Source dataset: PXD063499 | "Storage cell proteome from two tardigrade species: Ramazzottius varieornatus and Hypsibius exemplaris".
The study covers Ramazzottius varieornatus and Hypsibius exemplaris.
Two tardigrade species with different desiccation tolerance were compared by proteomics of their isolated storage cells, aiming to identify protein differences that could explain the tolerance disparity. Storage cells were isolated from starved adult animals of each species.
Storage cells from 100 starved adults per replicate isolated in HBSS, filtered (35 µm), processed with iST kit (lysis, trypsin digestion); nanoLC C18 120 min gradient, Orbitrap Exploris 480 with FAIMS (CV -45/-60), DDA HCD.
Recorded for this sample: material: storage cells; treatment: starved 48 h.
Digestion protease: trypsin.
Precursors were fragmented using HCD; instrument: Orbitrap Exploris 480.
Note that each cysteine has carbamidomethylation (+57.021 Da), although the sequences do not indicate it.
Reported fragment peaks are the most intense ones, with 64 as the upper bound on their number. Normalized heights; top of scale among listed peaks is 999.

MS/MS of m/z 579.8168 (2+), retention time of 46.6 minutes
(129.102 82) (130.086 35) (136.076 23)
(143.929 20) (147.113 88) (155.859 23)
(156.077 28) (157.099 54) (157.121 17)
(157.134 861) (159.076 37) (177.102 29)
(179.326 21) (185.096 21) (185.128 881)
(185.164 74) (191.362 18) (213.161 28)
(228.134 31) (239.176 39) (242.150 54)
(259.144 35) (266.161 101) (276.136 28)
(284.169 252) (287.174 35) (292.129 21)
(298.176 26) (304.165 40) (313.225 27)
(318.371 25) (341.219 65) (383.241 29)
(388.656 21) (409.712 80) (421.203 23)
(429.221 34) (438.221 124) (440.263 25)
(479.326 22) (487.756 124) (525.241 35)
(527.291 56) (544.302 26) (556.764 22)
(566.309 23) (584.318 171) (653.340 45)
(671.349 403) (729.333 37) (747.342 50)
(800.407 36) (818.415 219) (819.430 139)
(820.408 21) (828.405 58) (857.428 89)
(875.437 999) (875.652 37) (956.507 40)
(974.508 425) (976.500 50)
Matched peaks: {"147.113": "y1 +K", "284.169": "y2 +H", "383.241": "y3 +V", "440.263": "y4 +G", "527.291": "y5 +S", "584.318": "y6 +G", "671.349": "y7 +S", "818.415": "y8 +F", "409.712": "y8^2", "875.437": "y9 +G", "438.221": "y9^2", "974.508": "y10 +V", "487.756": "y10^2", "544.302": "y11^2 +L", "185.128": "b2 +AL", "341.219": "b4 +VG", "129.102": "y1-H2O", "130.086": "y1-NH3", "266.161": "y2-H2O", "566.309": "y6-H2O", "653.340": "y7-H2O", "800.407": "y8-H2O", "857.428": "y9-H2O", "429.221": "y9-H2O^2", "157.134": "a2", "313.225": "a4", "157.099": "int VG", "185.164": "int LV-CO", "213.161": "int LV", "292.129": "int GFS", "304.165": "int VGF"}
Proposed sequence: ALVGFSGSGVHK, probability 99%
Modified residues: none
Chemical formula: C52H83N15O15
Calculated monoisotopic mass: 1157.6193 Da
Precursor error: -0.2 ppm
Explained intensity: 84%
From protein: Vitellogenin domain-containing protein (RvY_01091-1, A0A1D1UL60)
Location: 3016-3027
Species: Ramazzottius varieornatus
Neutral mass: 1157.619 Da
Stretches of unproven order: none